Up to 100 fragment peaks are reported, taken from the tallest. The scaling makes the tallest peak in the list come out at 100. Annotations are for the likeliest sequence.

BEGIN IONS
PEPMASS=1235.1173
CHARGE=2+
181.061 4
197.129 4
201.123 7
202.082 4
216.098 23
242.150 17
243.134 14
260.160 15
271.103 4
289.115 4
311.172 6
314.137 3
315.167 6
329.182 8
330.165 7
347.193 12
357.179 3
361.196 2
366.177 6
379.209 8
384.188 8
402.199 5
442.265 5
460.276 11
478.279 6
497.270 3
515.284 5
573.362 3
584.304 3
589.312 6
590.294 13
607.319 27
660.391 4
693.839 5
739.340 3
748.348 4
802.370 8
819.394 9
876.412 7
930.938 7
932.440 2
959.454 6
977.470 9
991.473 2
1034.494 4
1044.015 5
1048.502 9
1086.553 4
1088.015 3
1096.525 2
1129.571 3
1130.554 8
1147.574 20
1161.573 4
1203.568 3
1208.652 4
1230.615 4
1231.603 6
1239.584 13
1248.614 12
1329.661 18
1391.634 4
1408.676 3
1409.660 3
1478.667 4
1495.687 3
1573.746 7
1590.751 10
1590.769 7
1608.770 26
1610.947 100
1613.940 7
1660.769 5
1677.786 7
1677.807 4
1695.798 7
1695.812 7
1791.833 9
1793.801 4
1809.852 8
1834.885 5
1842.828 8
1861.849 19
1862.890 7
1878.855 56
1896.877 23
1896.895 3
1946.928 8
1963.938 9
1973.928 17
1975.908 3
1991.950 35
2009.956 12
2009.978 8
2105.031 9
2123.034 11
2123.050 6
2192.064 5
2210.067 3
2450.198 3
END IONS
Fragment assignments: internal-SL 201.12, internal-SN 202.08, internal-SQ 216.10, b2 242.15, y2-17 243.13, y2 260.16, internal-SNS-18 271.10, internal-SNS 289.12, internal-LSN 315.17, y3-18 329.18, y3-17 330.17, y3 347.19, b3-18 361.20, internal-HVE 366.18, b3 379.21, internal-SLSN 402.20, y4-18 442.27, y4 460.28, b4 478.28, y5 573.36, b5-18 589.31, b5-17 590.29, b5 607.32, y6 660.39, b14-18^2 739.34, b14^2 748.35, b7-17 802.37, b7 819.39, b8 876.41, b9-18 959.45, b9 977.47, b10 1034.49, b21-18^2 1096.53, b11-18 1129.57, b11-17 1130.55, b11 1147.57, b12-18 1230.62, b12-17 1231.60, b12 1248.61, b13-17 1391.63, b14-17 1478.67, b14 1495.69, b15-18 1590.75, b15 1608.77, b16-18 1677.79, b16 1695.80, b17-18 1791.83, b17 1809.85, b18-18 1878.86, b18 1896.88, y19-18 1973.93, y19 1991.95, b19 2009.96, b20-18 2105.03, b20 2123.05, b21-18 2192.06, b21 2210.07
Putative IDs:
1. QLHVEPDGTGLTC(+57.02)SLSNSILSQL, confident, 99%
Modified residues: carbamidomethylation on C13
Formula: C104H173N29O38S
Calculated monoisotopic mass: 2468.2217 Da
Matched intensity: 62%
Bonds covered: 18 of 22
Protein's organism: Nematostella vectensis

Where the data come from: Taxonomy: Nematostella vectensis. The peptides come from proteins digested with trypsin. MS used: Q Exactive. The software merged each recognised isotope cluster into one peak at charge 1.